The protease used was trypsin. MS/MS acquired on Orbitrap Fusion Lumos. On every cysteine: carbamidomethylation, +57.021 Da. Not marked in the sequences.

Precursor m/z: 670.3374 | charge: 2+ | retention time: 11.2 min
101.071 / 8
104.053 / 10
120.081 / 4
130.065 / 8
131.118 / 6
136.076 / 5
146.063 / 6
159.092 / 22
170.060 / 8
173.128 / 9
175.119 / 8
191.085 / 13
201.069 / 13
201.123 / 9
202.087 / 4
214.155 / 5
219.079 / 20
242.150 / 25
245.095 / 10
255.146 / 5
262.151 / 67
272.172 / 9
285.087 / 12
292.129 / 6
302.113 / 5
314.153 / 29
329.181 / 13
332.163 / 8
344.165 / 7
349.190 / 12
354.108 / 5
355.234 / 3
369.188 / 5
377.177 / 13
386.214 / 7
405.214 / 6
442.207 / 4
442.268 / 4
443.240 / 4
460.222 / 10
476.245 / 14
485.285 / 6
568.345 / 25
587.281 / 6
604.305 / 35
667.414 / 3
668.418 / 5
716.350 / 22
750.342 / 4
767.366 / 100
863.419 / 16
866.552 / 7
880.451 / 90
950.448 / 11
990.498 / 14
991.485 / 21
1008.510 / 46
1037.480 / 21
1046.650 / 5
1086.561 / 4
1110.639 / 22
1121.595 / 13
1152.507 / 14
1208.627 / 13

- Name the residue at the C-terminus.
  Arginine, symbol R.

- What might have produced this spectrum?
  {"MSLQLYQVDSR": "99%"}

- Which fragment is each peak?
  175.119 y1 | 262.151 y2 | 377.177 y3 | 476.245 y4 | 604.305 y5 | 767.366 y6 | 880.451 y7 | 1008.510 y8 | 1121.595 y9 | 1208.627 y10 | 219.079 b2 | 332.163 b3 | 460.222 b4 | 587.281 y5-NH3 | 750.342 y6-NH3 | 863.419 y7-NH3 | 990.498 y8-H2O | 991.485 y8-NH3 | 201.069 b2-H2O | 314.153 b3-H2O | 442.207 b4-H2O | 191.085 a2 | 173.128 int SL-CO | 201.123 int SL | 214.155 int LQ-CO | 242.150 int LQ | 292.129 int YQ | 329.181 int SLQ | 355.234 int LQL | 405.214 int QLY | 442.268 int SLQL | 101.071 immonium Q | 104.053 immonium M | 136.076 immonium Y

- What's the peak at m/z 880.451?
  That's y7 at m/z 880.451, in other words the last 7 residues (LYQVDSR), charge 1+.